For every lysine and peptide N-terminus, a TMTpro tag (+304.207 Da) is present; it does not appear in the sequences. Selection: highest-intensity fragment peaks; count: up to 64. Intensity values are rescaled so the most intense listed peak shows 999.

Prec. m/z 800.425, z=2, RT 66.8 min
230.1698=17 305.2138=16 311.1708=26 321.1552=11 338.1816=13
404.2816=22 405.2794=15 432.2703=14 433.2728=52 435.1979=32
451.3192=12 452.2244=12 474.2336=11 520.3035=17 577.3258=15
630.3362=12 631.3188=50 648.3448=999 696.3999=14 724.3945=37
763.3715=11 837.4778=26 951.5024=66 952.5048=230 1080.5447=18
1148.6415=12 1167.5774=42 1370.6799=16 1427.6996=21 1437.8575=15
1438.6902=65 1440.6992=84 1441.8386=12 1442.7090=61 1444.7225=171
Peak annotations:
mz,ion
338.1816,y(2) +YR
452.2244,y(3) +N
648.3448,y(5) +PV
763.3715,y(6) +D
1080.5447,y(9) +GFL
1167.5774,y(10) +S
433.2728,b(1) +Q
520.3035,b(2) +S
577.3258,b(3) +G
724.3945,b(4) +F
837.4778,b(5) +L
952.5048,b(6) +D
321.1552,y(2)-NH3
435.1979,y(3)-NH3
631.3188,y(5)-NH3
405.2794,a(1)
696.3999,a(4)
311.1708,PVN internal
474.2336,PVNY internal
305.2138,tag ion
Top candidate: QSGFLDPVNYR
Confidence: almost certain
Chemical formula: C66[13C]7H111N17[15N]2O21; Matched intensity: 73%

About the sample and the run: Proteolysis was carried out with trypsin. For these measurements the instrument was Orbitrap Fusion Lumos.